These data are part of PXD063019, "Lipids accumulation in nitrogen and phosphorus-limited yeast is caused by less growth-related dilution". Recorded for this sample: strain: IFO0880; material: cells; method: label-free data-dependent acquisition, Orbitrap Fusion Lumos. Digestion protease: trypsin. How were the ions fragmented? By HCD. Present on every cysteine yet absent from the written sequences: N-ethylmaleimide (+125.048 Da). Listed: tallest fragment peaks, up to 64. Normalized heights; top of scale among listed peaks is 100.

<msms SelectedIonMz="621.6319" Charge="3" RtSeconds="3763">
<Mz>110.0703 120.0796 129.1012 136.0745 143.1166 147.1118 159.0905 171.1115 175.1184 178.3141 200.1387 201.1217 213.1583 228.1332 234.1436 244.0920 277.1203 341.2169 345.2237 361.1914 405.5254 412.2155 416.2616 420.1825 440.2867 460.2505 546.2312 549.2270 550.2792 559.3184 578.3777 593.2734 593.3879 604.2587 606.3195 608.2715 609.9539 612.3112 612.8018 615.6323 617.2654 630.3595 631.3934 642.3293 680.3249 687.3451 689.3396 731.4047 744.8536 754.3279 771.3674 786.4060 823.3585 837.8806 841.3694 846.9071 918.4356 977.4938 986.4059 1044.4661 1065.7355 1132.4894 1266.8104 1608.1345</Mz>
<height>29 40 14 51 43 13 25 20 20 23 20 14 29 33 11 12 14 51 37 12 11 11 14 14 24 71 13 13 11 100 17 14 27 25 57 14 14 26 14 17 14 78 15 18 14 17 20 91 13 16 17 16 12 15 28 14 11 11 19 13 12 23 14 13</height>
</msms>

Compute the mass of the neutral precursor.
In daltons, 1861.874, from (m/z − 1.00728) × 3.

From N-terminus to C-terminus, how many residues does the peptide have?
Peptide length = 16 residues.

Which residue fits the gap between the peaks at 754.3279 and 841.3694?
Subtraction gives 87.0415, which matches the residue mass of serine (S) (87.0320).

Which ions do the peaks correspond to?
y1 175.1184, y3 345.2237, y4 460.2505, y5 559.3184, y6 630.3595, y7 731.4047, y12 2+ 689.3396, y14 2+ 846.9071, b2 171.1115, b6 754.3279, b7 841.3694, b9 1132.4894, b10 2+ 617.2654, y12-H2O 2+ 680.3249, y13-H2O 2+ 744.8536, y14-H2O 2+ 837.8806, b7-H2O 823.3585, b8-H2O 986.4059, b10-H2O 2+ 608.2715, a2 143.1166, parent-H2O 3+ 615.6323, Imm-H 110.0703, Imm-Y 136.0745, Imm-W 159.0905

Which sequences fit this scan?
GLWEHMSYQTAVDVAR 99%